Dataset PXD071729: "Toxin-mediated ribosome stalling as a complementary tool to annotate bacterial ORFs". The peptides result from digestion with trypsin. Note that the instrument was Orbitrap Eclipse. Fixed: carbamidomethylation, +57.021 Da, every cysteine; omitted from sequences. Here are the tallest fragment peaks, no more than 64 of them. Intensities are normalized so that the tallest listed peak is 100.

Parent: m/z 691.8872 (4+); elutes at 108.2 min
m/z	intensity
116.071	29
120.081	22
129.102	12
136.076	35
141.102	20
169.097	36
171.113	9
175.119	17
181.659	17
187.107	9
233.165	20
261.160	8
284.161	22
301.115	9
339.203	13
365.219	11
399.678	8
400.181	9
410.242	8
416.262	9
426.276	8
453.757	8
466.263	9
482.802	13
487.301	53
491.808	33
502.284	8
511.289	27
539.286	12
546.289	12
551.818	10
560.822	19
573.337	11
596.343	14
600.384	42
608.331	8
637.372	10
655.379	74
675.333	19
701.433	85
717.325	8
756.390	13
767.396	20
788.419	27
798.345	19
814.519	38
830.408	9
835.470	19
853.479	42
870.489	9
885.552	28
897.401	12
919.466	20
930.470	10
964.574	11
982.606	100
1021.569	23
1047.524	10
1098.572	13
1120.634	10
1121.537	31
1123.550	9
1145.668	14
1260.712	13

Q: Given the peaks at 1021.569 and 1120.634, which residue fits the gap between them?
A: Between the peaks lies a gap of 99.065, matching valine (V), for which the residue mass is 99.068.

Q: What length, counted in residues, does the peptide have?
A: The peptide has 27 residues.

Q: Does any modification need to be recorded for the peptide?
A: No, none to report.

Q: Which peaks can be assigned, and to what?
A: imm Y = 136.076 | internal PA-28 = 141.102 | internal PA = 169.097 | internal AV = 171.113 | y1 = 175.119 | internal PAVA = 339.203 | internal PAVAA = 410.242 | y3 = 416.262 | y9-18^2+ = 482.802 | y4 = 487.301 | y9^2+ = 491.808 | b11-18^2+ = 502.284 | b11^2+ = 511.289 | b6-17 = 539.286 | b12-18^2+ = 551.818 | b12^2+ = 560.822 | y10^2+ = 573.337 | b13^2+ = 596.343 | y5 = 600.384 | b7-18 = 637.372 | b7 = 655.379 | y6 = 701.433 | y7 = 814.519 | b9-18 = 835.470 | b9 = 853.479 | y8 = 885.552 | y9 = 982.606 | b11 = 1021.569 | b12 = 1120.634 | y10 = 1145.668 | y11 = 1260.712

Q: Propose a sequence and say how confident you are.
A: {"SAAKPTVPTPAVAAELDYPALTLAQLR": "99%"}

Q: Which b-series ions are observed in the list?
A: b7, b9, b11, b12 and b13.

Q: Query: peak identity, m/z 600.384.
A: The ion y5 gives the peak at m/z 600.384; it corresponds to the last 5 residues (LAQLR), charge 1+.

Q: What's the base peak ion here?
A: That peak, m/z 982.606, is y9: the last 9 residues (PALTLAQLR), charge 1+.

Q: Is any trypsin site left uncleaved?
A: Count: 0.